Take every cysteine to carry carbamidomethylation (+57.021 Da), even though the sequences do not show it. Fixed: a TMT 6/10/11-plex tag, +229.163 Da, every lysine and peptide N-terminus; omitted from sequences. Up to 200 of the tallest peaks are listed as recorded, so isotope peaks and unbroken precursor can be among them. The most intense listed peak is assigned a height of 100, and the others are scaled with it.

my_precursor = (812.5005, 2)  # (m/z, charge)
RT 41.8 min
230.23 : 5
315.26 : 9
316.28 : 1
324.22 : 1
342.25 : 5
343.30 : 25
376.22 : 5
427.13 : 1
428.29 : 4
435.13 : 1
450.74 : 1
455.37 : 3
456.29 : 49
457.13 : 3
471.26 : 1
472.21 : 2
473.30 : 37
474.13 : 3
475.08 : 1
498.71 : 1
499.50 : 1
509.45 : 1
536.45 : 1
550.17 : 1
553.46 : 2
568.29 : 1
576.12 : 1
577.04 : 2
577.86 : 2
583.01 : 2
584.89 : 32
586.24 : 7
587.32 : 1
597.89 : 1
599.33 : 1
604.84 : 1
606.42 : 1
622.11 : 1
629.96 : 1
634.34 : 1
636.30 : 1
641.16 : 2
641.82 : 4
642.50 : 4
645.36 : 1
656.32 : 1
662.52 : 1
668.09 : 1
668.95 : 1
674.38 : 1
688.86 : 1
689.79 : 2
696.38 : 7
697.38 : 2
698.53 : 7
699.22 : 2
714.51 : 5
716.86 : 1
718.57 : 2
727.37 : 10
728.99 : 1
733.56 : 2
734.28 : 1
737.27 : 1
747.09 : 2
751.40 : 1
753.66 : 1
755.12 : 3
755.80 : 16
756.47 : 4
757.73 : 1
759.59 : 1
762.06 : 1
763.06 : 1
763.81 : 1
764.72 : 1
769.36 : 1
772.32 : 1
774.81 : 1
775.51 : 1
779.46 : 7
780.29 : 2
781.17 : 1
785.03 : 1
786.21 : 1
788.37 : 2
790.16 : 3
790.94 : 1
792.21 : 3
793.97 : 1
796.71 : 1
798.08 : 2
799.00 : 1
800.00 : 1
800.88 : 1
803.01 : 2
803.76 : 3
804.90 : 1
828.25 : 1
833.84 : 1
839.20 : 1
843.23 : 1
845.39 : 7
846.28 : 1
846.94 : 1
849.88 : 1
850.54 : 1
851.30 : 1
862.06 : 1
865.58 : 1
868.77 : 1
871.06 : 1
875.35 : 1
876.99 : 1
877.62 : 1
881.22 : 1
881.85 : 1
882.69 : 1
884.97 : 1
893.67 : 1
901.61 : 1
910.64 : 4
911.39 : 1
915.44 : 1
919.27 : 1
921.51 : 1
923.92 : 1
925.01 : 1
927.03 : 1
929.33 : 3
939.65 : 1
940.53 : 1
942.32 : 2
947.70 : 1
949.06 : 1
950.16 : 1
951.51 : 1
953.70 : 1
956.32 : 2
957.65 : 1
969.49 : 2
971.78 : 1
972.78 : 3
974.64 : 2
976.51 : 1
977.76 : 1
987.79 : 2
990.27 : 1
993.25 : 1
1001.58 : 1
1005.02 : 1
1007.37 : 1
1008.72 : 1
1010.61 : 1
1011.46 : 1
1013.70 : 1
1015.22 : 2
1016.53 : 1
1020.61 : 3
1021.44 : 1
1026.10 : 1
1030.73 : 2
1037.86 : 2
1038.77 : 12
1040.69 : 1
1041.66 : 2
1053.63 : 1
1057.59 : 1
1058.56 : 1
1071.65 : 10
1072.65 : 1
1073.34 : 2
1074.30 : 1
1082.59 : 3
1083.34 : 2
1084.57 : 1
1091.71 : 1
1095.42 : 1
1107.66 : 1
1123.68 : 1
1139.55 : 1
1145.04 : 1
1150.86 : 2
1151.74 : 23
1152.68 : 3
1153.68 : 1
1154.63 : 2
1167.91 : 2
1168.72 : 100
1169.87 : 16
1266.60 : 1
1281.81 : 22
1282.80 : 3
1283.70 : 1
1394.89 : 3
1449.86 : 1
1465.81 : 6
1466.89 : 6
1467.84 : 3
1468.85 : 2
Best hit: ILPPEMQLPK
Reliability: very high, 99%
Formula: C70[13C]8H132N14[15N]2O18S
Precursor error: +1.8 ppm
Source protein: Protocadherin Fat 1 (FAT1, Q14517)
Position in protein: 2693-2702
Observed mass: 1622.986 Da
Peak assignments:
m/z 376.22: y1
m/z 473.30: y2
m/z 714.51: y4
m/z 974.64: y6
m/z 1071.65: y7
m/z 1168.72: y8
m/z 584.89: y8(2+)
m/z 1281.81: y9
m/z 343.30: b1
m/z 456.29: b2
m/z 779.46: b5
m/z 910.64: b6
m/z 1038.77: b7
m/z 1151.74: b8
m/z 455.37: y2-H2O
m/z 1020.61: b7-H2O
m/z 315.26: a1
m/z 428.29: a2
m/z 457.13: b2 iso1
m/z 474.13: y2 iso1
m/z 780.29: b5 iso1
m/z 1021.44: b7-H2O iso1
m/z 1072.65: y7 iso1
m/z 1152.68: b8 iso1
m/z 1169.87: y8 iso1
m/z 1282.80: y9 iso1

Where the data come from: Sample species: Homo sapiens. Lysates reduced (TCEP), alkylated (iodoacetamide), SP3 on-bead Lys-C/trypsin digestion, TMT labelling, pooling, high-pH reversed-phase fractionation into 24 fractions; LC-MS/MS with FAIMS on Orbitrap Fusion. Recorded for this sample: material: cell line lysate. The protease here was trypsin. Mass spectrometer Orbitrap Fusion, fragmentation CID. Fragment m/z values are accurate only to about 0.5.